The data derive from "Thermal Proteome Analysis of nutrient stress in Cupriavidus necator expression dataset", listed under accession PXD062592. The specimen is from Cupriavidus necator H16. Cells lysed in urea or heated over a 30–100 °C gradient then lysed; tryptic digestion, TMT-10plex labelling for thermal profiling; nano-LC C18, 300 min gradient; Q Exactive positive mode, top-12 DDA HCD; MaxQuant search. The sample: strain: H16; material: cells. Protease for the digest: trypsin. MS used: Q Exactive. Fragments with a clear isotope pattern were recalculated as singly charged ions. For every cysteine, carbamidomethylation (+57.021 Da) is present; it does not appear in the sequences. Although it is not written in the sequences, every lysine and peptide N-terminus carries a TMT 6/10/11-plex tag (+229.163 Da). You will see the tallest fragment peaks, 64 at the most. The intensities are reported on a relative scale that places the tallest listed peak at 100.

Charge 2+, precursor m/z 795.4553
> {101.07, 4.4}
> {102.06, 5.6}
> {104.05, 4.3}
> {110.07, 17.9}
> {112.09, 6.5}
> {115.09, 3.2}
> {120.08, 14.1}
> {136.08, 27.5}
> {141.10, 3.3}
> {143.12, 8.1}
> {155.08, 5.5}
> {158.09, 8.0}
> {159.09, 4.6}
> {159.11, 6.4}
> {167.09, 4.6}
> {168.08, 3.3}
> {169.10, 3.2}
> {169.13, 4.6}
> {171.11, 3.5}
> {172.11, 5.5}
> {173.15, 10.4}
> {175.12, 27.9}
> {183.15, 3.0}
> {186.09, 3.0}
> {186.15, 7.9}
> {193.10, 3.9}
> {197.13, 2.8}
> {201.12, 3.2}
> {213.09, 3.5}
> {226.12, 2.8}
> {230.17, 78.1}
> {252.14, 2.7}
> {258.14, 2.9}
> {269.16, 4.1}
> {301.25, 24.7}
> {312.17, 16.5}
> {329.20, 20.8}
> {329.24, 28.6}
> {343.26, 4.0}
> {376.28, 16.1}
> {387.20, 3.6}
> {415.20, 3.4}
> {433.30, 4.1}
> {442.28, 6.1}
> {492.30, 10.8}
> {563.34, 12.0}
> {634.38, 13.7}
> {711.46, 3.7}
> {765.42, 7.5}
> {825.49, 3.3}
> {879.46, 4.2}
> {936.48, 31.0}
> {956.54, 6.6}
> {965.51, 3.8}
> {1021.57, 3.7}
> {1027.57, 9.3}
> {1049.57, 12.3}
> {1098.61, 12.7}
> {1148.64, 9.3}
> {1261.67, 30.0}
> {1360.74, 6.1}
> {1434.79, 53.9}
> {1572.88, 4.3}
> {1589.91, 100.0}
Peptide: VYAAMNGLVLPGR
Chance of being right: 99%
Alternatives: none found
Chemical formula: C69[13C]4H121N18[15N]O18S | Theoretical neutral mass: 1588.8962 Da | Precursor error: -0.1 ppm | Explained intensity: 70% | Backbone bonds with an ion: 11 of 12 | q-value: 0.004 | Protein: Malic enzyme (NAD-binding) (maeA, Q0K6Z3) | Protein positions: 595-607 | Protein's organism: Cupriavidus necator | Residues whose order the peaks leave open: P11-G12
Annotated peaks: immonium M at 104.05, immonium R-NH3 at 112.09, immonium Y at 136.08, GL-CO internal at 143.12, PG internal at 155.08, y1-NH3+ at 158.09, GL internal at 171.11, y1+ at 175.12, cleaved tag at 230.17, a1+ at 301.25, y3-NH3+ at 312.17, y3+ at 329.20, b1+ at 329.24, y4+ at 442.28, b2+ at 492.30, b3+ at 563.34, b4+ at 634.38, y7+ at 711.46, b5+ at 765.42, y8+ at 825.49, b6+ at 879.46, b7+ at 936.48, y9+ at 956.54, a8+ at 1021.57, y10+ at 1027.57, b8+ at 1049.57, y11+ at 1098.61, b9+ at 1148.64, y12+ at 1261.67, parent+ at 1589.91